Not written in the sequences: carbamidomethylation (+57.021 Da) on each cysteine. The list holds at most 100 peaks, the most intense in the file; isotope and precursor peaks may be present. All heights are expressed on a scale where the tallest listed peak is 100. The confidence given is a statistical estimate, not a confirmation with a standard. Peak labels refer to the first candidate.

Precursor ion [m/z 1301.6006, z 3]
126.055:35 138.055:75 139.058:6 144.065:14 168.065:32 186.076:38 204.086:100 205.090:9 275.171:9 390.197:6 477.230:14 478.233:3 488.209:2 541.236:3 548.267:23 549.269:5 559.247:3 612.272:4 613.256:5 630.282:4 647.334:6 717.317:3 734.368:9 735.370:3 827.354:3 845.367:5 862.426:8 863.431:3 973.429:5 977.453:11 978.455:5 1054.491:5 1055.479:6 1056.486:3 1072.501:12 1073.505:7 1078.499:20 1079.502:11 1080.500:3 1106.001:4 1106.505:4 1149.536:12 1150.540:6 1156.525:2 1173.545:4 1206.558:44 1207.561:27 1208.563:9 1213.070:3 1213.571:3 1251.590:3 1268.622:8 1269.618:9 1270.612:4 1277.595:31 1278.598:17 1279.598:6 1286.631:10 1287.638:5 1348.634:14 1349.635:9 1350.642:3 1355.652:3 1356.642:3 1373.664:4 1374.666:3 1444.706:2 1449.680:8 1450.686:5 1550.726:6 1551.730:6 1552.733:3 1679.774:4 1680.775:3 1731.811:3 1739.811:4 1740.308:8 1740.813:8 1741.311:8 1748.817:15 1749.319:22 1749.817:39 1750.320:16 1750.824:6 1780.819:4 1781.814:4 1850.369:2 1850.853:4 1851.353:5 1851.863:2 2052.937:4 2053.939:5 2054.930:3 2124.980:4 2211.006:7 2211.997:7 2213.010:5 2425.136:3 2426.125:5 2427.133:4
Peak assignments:
- 204.09: HexNAc
- 138.06: HexNAc fragment
- 1206.56: y(13)
- 1749.82: Y0++ M+2
- 186.08: HexNAc-H2O
- 168.07: HexNAc-2H2O
- 1277.60: y(14)
- 1207.56: y(13) M+1
- 548.27: y(6)
- 1749.32: Y0++ M+1
- 1078.50: y(11)
- 1278.60: y(14) M+1
- 1750.32: Y0++ M+3
- 1748.82: Y0++
- 1348.63: y(15)
- 477.23: y(5)
- 144.07: HexNAc fragment
- 1149.54: y(12)
- 1072.50: b(12)
- 1079.50: y(11) M+1
- 977.45: y(10)
- 1286.63: b(14)
- 734.37: y(8)
- 275.17: y(3)
- 1349.64: y(15) M+1
- 1208.56: y(13) M+2
- 1269.62: b(14)-H2O M+1
- 205.09: HexNAc M+1
- 1449.68: y(16)
- 1268.62: b(14)-H2O
- 862.43: y(9)
- 2211.01: y(24)
- 1073.51: b(12) M+1
- 2212.00: y(24) M+1
- 647.33: y(7)
- 390.20: y(4)
- 1150.54: y(12) M+1
- 1551.73: y(17) M+1
- 1055.48: b(12)-NH3
- 139.06: HexNAc fragment M+1
- 1279.60: y(14) M+2
- 1550.73: y(17)
- 1450.69: y(16) M+1
- 973.43: b(11)
- 1054.49: b(12)-H2O
- 2053.94: y(22) M+1
- 2213.01: y(24) M+2
- 978.46: y(10) M+1
- 1287.64: b(14) M+1
- 613.26: b(8)-NH3
- 845.37: b(10)
- 2426.13: y(26) M+1
- 549.27: y(6) M+1
- 1106.51: y(24)++ M+1
- 1780.82: y(19)
- 1270.61: b(14)-H2O M+2
- 2427.13: y(26) M+2
- 1106.00: y(24)++
- 630.28: b(8)
- 612.27: b(8)-H2O
- 1781.81: y(19) M+1
- 2052.94: y(22)
- 1679.77: y(18)
- 1173.55: b(13)
- 1373.66: b(15)
- 478.23: y(5) M+1
- 735.37: y(8) M+1
- 1350.64: y(15) M+2
- 2425.14: y(26)
- 1355.65: b(15)-H2O
- 1080.50: y(11) M+2
- 863.43: y(9) M+1
- 1680.78: y(18) M+1
- 559.25: b(7)
- 717.32: b(9)
- 1374.67: b(15) M+1
- 1213.07: y(26)++
- 1213.57: y(26)++ M+1
- 541.24: b(7)-H2O
- 2054.93: y(22) M+2
- 1056.49: b(12)-NH3 M+1
- 1552.73: y(17) M+2
- 1444.71: b(16)
- 488.21: b(6)
- 1850.37: Y1++
- 1156.53: b(13)-NH3
Proposed sequence: GNSAASAASQQVTLSAGSQTETTAAGATDQSVASDGAK plus O-linked sugar of composition HexNAc2 (+406.159 Da), site not determined 90%
Observed mass: 3901.780 Da

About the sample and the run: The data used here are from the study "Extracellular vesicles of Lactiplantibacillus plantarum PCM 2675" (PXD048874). Sample conditions: organism: Lactiplantibacillus plantarum; strain: PCM 2675; material: extracellular vesicles; medium: MRS agar. Proteolytic enzyme: trypsin. Note that the instrument was Q Exactive HF.